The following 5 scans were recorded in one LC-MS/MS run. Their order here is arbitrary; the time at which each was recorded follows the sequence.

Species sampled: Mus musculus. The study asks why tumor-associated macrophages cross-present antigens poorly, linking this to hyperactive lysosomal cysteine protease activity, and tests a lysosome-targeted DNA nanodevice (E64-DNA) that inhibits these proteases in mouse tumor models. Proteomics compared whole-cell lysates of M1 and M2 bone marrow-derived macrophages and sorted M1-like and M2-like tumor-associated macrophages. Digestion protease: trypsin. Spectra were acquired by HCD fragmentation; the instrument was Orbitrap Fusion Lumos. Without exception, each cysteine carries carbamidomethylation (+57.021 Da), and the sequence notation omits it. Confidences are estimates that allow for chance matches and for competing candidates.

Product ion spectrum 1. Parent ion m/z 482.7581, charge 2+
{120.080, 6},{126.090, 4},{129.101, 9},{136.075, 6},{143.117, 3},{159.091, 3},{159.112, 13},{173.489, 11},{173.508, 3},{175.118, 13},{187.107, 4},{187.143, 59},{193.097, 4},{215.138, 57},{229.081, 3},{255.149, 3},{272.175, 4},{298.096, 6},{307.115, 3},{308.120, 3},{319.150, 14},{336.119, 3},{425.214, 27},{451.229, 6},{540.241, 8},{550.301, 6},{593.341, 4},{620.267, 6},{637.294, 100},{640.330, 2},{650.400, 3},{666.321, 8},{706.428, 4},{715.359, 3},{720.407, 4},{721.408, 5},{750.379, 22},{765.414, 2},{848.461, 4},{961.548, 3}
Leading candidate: TLIPDSYR [0.99]
Peaks accounted for:
mz,ion
136.075,Imm-Y
175.118,y1
187.143,a2
215.138,b2
319.150,y5²⁺
425.214,y3
540.241,y4
620.267,y5-NH3
637.294,y5
750.379,y6
Elution time: 77.0 minutes

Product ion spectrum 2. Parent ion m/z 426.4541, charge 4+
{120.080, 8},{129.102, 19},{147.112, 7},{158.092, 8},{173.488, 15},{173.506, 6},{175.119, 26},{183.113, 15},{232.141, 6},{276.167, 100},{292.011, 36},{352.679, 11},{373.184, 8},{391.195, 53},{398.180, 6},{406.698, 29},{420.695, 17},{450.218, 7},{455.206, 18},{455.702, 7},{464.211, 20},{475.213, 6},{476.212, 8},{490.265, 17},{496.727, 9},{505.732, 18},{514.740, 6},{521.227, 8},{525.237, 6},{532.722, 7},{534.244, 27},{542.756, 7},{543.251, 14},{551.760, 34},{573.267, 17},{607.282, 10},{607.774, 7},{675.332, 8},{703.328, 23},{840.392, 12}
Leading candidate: MRAENTHSTGQVDTR [0.99]
Peaks accounted for:
mz,ion
158.092,y1-NH3
175.119,y1
276.167,y2
373.184,y3-H2O
391.195,y3
420.695,b7²⁺
455.206,b8-H2O²⁺
455.702,b8-NH3²⁺
464.211,b8²⁺
490.265,y4
505.732,b9-H2O²⁺
514.740,b9²⁺
534.244,b10-H2O²⁺
542.756,y10-NH3²⁺
543.251,b10²⁺
607.282,b11²⁺
675.332,y6
703.328,b6
840.392,b7
Elution time: 17.1 minutes

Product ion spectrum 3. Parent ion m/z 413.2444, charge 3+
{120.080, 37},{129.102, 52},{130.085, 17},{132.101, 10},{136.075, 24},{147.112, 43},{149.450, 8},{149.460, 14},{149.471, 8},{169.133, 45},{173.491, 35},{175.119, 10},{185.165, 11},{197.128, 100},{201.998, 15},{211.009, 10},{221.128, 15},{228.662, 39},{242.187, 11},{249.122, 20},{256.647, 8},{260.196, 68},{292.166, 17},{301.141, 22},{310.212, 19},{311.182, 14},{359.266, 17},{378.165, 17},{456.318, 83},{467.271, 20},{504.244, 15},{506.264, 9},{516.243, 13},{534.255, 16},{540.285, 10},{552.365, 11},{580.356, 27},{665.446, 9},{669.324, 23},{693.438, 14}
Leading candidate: YKTFEIPVIK [0.99]
Peaks accounted for:
mz,ion
120.080,Imm-F
129.102,y1-H2O
130.085,y1-NH3
136.075,Imm-Y
147.112,y1
169.133,int PV-CO
197.128,int PV
221.128,int TF-CO
228.662,y4²⁺
242.187,y2-H2O
249.122,int TF
260.196,y2
292.166,b2
310.212,int IPV
359.266,y3
378.165,int TFE
456.318,y4
506.264,int KTFE
540.285,b4
552.365,y5-NH3
669.324,b5
Elution time: 111.2 minutes

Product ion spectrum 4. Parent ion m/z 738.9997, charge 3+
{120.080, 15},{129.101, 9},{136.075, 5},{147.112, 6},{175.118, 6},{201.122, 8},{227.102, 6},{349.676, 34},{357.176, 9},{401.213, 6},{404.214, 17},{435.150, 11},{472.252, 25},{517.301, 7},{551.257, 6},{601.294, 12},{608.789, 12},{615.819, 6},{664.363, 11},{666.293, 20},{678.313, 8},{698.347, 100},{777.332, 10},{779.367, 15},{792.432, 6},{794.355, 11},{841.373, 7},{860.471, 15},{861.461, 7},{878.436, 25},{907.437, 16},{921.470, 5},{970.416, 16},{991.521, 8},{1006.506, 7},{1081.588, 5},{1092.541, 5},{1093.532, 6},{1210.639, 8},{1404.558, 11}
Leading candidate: KEDGTFYEFGDDIPEAPER [0.99]
Peaks accounted for:
mz,ion
120.080,Imm-F
136.075,Imm-Y
175.118,y1
227.102,int PE
349.676,y6²⁺
401.213,y3
435.150,int FGDD
472.252,y4
601.294,y5
678.313,b6
698.347,y6
841.373,b7
970.416,b8
1404.558,b12
Further peaks fit a co-eluting peptide: LGEHNIDVLEGNEQFINAAK, charge 3, m/z 737.70; its peaks: y1 147.112, b5 551.257, b7 779.367, b8 878.436, b9 991.521
Elution time: 114.0 minutes

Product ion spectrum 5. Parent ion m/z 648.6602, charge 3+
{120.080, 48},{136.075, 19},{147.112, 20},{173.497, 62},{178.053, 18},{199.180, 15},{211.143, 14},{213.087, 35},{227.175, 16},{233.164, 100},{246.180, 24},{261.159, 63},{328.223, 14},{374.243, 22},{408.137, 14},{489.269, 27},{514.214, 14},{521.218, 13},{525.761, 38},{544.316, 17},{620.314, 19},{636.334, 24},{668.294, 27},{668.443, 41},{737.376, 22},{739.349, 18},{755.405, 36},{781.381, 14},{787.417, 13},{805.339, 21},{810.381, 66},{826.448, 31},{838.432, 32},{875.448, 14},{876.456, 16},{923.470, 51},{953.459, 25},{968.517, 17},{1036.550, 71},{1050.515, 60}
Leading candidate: FIEDYLLPDTTFGADVK [0.99]
Peaks accounted for:
mz,ion
120.080,Imm-F
136.075,Imm-Y
147.112,y1
199.180,int LL-CO
211.143,int LP
213.087,int PD
227.175,int LL
233.164,a2
246.180,y2
261.159,b2
408.137,int EDY
489.269,y5
525.761,y10²⁺
636.334,y6
668.294,b5
737.376,y7
781.381,b6
838.432,y8
876.456,b7-H2O
953.459,y9
1050.515,y10
Elution time: 163.1 minutes